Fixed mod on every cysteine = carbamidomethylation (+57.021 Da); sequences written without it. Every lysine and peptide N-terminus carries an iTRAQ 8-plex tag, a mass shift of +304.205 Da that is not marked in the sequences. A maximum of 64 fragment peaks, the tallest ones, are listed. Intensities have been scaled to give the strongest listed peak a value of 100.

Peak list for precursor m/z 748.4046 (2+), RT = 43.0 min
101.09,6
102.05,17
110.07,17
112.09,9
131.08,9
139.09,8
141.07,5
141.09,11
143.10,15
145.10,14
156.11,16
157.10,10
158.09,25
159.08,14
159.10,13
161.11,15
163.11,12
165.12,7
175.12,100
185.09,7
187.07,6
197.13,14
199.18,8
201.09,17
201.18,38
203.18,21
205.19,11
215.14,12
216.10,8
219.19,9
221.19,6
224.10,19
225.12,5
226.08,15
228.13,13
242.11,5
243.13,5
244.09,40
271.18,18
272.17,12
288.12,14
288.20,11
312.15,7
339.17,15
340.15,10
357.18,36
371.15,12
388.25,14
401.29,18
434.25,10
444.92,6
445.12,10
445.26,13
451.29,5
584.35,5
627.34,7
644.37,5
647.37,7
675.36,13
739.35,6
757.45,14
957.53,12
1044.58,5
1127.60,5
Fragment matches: 175.12 [y1], 288.20 [y2], 401.29 [y3], 644.37 [y5], 757.45 [y6], 957.53 [y8], 739.35 [b4], 158.09 [y1-NH3], 271.18 [y2-NH3], 627.34 [y5-NH3], 675.36 [b4-CH4SO], 288.12 [int. SAE], 339.17 [int. EIN-H2O], 357.18 [int. EIN], 102.05 [imm E], 112.09 [imm R-NH3]
Match: M(ox)SAEINEIIR
Confidence: 0.99
Could also be: nothing close
PTMs: oxidation on M1
Formula: C56[13C]7H110N17[15N]O21S
Calculated monoisotopic mass: 1494.8019 Da
Error: -4.8 ppm
Explained intensity: 37%

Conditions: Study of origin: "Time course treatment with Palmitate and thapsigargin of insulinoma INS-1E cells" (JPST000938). Taxon: Rattus rattus. Cleavage enzyme: trypsin. MS2 spectra: HCD, acquired on LTQ Orbitrap Velos.